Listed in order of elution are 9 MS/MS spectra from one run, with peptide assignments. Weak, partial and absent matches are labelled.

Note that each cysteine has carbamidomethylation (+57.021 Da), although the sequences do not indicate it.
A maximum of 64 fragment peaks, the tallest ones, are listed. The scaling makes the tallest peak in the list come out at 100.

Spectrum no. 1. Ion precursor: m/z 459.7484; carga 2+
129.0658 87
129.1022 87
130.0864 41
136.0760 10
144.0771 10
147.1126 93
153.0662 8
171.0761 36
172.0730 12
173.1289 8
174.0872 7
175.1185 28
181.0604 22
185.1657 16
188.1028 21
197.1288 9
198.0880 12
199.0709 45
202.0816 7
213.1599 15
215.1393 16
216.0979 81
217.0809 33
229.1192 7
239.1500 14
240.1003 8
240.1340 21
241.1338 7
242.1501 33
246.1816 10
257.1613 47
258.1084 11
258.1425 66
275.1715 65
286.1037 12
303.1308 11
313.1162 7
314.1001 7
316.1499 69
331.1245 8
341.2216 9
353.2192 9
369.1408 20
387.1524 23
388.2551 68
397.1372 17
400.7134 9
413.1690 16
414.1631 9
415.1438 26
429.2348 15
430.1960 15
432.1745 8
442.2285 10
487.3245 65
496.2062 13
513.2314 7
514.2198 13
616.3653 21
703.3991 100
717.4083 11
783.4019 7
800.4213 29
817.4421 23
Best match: TNSEVIQK
Assignment confidence: 99%
Other contenders: none found
Modifications: none
Matched intensity: 73%
Cleavages seen: 7 of 7
Neutral mass: 917.482 Da
Specificity: one end was not made by the enzyme
Residues whose order the peaks leave open: none
Identified fragments: y1-18 129.10, y1-17 130.09, y1 147.11, internal-NS-28 174.09, internal-VI-28 185.17, a2 188.10, b2-18 198.09, b2-17 199.07, internal-NS 202.08, internal-VI 213.16, b2 216.10, internal-SE 217.08, internal-EV 229.12, internal-IQ 242.15, y2-18 257.16, y2-17 258.14, y2 275.17, b3-17 286.10, b3 303.13, internal-NSE-18 313.12, internal-SEV 316.15, internal-NSE 331.12, internal-VIQ 341.22, y3 388.26, y7-17^2 400.71, b4-18 414.16, b4-17 415.14, internal-SEVI 429.23, internal-NSEV 430.20, b4 432.17, y4 487.32, b5-18 513.23, b5-17 514.22, y5 616.37, y6 703.40, y7-17 800.42, y7 817.44

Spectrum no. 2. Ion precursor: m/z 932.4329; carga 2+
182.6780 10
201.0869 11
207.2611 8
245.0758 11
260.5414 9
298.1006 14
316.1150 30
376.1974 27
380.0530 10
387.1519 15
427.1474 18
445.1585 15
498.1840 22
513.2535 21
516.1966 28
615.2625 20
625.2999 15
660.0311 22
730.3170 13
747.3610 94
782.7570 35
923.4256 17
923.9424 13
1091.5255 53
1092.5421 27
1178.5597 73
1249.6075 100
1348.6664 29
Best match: unassigned
Neutral mass: 1862.851 Da

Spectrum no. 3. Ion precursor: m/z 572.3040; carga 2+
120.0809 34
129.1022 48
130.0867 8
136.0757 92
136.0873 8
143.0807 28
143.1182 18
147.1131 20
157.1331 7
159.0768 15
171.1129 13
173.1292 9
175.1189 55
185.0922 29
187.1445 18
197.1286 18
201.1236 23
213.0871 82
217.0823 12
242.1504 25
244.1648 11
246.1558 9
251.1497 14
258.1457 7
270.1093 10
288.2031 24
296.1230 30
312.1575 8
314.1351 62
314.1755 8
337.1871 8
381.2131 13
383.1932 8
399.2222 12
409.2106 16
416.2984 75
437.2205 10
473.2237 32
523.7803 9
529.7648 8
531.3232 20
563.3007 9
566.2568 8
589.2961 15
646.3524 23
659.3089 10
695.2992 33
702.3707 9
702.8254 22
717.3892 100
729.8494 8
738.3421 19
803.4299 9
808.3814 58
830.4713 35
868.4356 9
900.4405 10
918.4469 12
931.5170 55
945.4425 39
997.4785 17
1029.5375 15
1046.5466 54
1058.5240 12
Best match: PDTIADDIRK
Assignment confidence: 99%
Other contenders: none found
Modifications: none
Matched intensity: 45%
Cleavages seen: 8 of 9
Neutral mass: 1142.593 Da
Specificity: one end was not made by the enzyme
Residues whose order the peaks leave open: I8-R9
Identified fragments: y1-18 129.10, y1-17 130.09, y1 147.11, a2 185.09, b2 213.09, internal-DT 217.08, b3-18 296.12, b3 314.14, b4-18 409.21, y3 416.30, y9^2 523.78, y4 531.32, precursor-18^2 563.30, y5 646.35, y6 717.39, y7 830.47, y8 931.52, y9 1046.55

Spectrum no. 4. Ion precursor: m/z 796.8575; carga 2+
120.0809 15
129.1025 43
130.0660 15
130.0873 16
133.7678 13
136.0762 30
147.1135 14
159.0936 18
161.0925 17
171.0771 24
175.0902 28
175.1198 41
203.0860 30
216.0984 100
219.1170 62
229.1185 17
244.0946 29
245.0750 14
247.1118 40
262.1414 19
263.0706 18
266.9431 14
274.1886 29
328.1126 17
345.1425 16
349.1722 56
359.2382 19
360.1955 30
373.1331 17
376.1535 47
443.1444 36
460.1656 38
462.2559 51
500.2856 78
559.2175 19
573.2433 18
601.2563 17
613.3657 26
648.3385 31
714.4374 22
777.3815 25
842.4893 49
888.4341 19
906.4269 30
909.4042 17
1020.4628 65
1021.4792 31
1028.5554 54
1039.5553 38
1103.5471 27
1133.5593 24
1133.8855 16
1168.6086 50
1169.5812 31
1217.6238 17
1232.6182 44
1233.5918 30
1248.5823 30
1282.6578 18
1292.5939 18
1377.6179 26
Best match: unknown
Neutral mass: 1591.700 Da

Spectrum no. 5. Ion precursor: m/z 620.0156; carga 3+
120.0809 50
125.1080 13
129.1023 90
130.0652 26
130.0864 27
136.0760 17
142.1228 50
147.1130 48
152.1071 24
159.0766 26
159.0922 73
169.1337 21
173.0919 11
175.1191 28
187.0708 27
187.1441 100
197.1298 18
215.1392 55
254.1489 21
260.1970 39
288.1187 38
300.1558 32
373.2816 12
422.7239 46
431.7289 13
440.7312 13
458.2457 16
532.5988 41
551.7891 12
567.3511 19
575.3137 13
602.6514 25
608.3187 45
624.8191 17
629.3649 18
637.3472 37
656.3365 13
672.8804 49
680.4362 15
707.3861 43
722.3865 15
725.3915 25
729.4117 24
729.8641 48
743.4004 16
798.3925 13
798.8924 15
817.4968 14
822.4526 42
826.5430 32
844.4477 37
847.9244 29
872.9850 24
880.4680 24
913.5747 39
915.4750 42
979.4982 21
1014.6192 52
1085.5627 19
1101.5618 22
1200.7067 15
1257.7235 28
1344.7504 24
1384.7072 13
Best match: LTGELSGWTSPKD(+14.02)VILK
Assignment confidence: 75%
Other contenders: LTGELSGWTSPK(+14.02)DVILK, 15%
The peaks do not settle the modification site.
Neutral mass: 1857.025 Da
Identified fragments for the leading candidate: y1-18 129.10, y1-17 130.09, y1 147.11, W immonium 159.09, y3^2 187.14, b2-18 197.13, b2 215.14, b3-18 254.15, y2 260.20, internal-TGE 288.12, internal-GEL 300.16, y3 373.28, internal-PKD(+14.02)VI 567.35, y11^2 629.36, y12^2 672.88, internal-PKD(+14.02)VIL 680.44, y15^2 822.45, y7 826.54, y16^2 872.99, y8 913.57, y9 1014.62, y10 1200.71, y11 1257.72, y12 1344.75

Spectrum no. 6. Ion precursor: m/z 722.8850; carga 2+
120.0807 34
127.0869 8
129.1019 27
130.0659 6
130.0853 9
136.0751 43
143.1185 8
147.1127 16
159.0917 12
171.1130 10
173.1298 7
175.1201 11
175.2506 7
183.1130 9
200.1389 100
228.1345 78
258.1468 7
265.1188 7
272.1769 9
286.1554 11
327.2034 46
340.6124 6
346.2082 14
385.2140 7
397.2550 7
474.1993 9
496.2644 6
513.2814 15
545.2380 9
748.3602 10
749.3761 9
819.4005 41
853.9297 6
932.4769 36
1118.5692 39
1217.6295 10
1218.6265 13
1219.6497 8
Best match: NIVWIAE(+14.02)CVAQK
Assignment confidence: 85%
Other contenders: none found
Modifications: methylation on E7
Matched intensity: 72%
Cleavages seen: 7 of 11
Neutral mass: 1443.755 Da
Residues whose order the peaks leave open: N1-I2, E7-V9, A10-Q11
Identified fragments: y1-18 129.10, y1-17 130.09, internal-VA-28 143.12, y1 147.11, W immonium 159.09, internal-VA 171.11, a2 200.14, b2 228.13, y2-17 258.15, internal-VW 286.16, b3 327.20, y3 346.21, internal-AE(+14.02)CV 474.20, b4 513.28, y6 748.36, y7 819.40, y8 932.48, y9 1118.57, y10 1217.63, y10 M+1 1218.63

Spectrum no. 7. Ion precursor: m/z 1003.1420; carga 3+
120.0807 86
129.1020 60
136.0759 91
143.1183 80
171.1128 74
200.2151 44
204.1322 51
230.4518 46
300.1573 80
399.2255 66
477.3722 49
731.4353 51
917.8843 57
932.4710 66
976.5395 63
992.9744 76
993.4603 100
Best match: GLEVVYM(+15.99)VDPIDEYCVQQLKEYDGK with an M+1 precursor
Assignment confidence: 60%
Other contenders: none found
Neutral mass: 3006.404 Da (M+1 peak)
Identified fragments: y1-18 129.10, Y immonium 136.08, a2 143.12, b2 171.11, y2 204.13, b3 300.16, b4 399.23, y16^2 992.97

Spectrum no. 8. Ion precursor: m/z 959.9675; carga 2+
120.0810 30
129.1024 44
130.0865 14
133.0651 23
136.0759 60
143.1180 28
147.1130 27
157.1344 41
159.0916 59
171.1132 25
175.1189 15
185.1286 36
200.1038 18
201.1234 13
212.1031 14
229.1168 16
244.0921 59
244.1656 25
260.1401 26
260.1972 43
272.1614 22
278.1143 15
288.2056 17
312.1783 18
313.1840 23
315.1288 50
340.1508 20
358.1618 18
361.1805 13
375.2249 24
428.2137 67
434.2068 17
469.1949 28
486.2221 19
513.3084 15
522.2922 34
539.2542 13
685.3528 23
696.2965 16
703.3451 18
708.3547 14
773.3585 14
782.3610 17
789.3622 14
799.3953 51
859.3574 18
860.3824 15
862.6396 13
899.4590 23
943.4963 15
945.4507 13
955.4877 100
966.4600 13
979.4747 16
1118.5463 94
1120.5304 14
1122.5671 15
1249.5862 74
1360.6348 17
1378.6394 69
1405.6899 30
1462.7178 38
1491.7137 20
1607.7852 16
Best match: no peptide assigned
Neutral mass: 1917.920 Da

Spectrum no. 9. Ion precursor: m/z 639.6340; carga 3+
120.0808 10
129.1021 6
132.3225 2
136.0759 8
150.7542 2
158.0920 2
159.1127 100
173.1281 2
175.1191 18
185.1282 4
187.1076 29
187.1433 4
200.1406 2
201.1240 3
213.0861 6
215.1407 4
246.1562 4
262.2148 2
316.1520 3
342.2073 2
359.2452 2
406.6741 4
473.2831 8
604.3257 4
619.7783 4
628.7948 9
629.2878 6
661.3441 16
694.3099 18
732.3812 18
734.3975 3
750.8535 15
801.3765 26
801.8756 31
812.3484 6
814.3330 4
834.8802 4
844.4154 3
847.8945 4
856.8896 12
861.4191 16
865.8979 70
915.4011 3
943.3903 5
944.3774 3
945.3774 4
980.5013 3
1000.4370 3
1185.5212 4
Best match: SVETLMEMIEAGMNIAR plus a sodium ion in place of a proton (+21.982 Da), site not determined
Assignment confidence: 90%
Other contenders: none found
Neutral mass: 1915.880 Da
Identified fragments: y1-17 158.09, a2 159.11, y1 175.12, internal-IA 185.13, b2 187.11, internal-TL-28 187.14, internal-TL 215.14, y2 246.16, b3 316.15, y3 359.25, y4 473.28, y5 604.33, y11-18^2 619.78, y11^2 628.79, y6 661.34, y12^2 694.31, y7 732.38, y13^2 750.85, y14^2 801.38, y14^2 M+1 801.88, b7 812.35, y15-18^2 856.89, y8 861.42, y15^2 865.90, b8 943.39, b10 1185.52

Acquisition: The protein sample was treated with trypsin for digestion. The instrument used was Q Exactive HF.